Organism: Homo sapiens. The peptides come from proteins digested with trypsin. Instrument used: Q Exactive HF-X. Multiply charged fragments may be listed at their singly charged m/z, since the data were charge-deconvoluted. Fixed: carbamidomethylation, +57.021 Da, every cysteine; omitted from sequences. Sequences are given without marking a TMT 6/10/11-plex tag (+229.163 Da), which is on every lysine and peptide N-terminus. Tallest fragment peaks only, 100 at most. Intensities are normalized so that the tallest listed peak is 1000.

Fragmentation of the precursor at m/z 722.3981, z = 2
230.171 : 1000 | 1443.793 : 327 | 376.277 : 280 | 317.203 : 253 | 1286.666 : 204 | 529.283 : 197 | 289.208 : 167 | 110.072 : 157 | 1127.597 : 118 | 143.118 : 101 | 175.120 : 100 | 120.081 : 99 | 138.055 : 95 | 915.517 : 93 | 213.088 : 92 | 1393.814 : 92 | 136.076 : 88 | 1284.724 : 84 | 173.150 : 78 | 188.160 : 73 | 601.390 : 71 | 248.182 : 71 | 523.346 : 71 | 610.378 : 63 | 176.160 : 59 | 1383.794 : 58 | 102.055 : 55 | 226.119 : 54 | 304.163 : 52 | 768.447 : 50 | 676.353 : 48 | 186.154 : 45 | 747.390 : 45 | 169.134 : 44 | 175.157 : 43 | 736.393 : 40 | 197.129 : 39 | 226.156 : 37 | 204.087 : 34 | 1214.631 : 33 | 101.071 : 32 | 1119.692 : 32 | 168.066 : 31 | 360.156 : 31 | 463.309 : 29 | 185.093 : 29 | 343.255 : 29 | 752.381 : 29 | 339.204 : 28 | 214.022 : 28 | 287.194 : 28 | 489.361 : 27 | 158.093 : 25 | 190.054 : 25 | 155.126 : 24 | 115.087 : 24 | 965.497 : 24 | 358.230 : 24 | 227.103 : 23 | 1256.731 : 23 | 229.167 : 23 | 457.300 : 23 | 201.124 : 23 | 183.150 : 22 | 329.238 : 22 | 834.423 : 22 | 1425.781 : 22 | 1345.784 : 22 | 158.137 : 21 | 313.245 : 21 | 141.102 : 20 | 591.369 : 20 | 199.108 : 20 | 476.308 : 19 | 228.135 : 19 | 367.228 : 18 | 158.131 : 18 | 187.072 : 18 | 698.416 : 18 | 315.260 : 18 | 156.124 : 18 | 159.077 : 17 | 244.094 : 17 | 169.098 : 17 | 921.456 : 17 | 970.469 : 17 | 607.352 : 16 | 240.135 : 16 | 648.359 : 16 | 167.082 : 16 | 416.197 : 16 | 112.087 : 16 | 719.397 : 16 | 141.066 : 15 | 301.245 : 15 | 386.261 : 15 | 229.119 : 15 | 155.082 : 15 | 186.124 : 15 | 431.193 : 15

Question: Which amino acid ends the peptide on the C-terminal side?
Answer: K (lysine).

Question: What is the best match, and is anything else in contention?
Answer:
* SPDFASSFK [99%]

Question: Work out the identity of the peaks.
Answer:
imm(F): 120.08
intact tag: 230.17
a_1: 289.21
b_1: 317.20
internal PDF: 360.16
y_1: 376.28
a_2: 386.26
internal PDFA: 431.19
y_2: 523.35
b_3: 529.28
y_3: 610.38
a_4: 648.36
b_4: 676.35
a_5: 719.40
b_5: 747.39
y_5: 768.45
b_6: 834.42
y_6: 915.52
b_7: 921.46
y_8: 1127.60
precursor: 1443.79

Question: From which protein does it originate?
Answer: Calcium and integrin-binding protein 1 (CIB1, Q99828), residues 180 to 188.